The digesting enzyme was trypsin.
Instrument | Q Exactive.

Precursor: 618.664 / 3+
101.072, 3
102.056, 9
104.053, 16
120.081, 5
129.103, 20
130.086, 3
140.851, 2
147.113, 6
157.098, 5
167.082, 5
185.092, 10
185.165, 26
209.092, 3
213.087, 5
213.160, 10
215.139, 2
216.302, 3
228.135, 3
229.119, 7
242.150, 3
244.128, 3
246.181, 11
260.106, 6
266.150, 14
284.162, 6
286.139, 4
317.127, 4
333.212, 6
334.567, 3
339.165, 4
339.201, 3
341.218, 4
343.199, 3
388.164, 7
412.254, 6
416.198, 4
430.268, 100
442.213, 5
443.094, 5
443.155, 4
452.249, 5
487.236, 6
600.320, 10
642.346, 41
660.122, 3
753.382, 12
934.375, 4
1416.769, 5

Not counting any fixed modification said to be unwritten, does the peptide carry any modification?
The answer is no.

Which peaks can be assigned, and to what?
147.113 -> y1, 246.181 -> y2, 333.212 -> y3, 430.268 -> y4, 642.346 -> y6, 260.106 -> b3, 388.164 -> b4, 487.236 -> b5, 600.320 -> b6, 129.103 -> y1-H2O, 130.086 -> y1-NH3, 412.254 -> y4-H2O, 753.382 -> y7-H2O, 101.072 -> a2, 157.098 -> internal GV, 167.082 -> internal PS-H2O, 185.092 -> internal PS, 185.165 -> internal VL-CO, 213.087 -> internal PD, 213.160 -> internal VL, 228.135 -> internal QV, 229.119 -> internal ID, 266.150 -> internal PSV-H2O, 284.162 -> internal PSV, 286.139 -> internal IDG, 317.127 -> internal GMQ, 341.218 -> internal QVL, 416.198 -> internal GMQV, 102.056 -> imm(E), 104.053 -> imm(M)

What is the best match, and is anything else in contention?
AGMQVLVIDGVEPDPSVK
ID confidence: 99%

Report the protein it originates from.
Alcohol dehydrogenase iron-type/glycerol dehydrogenase GldA domain-containing protein (HMPREF9195_01532, A0AA87TG55, Treponema medium), residues 55 to 72.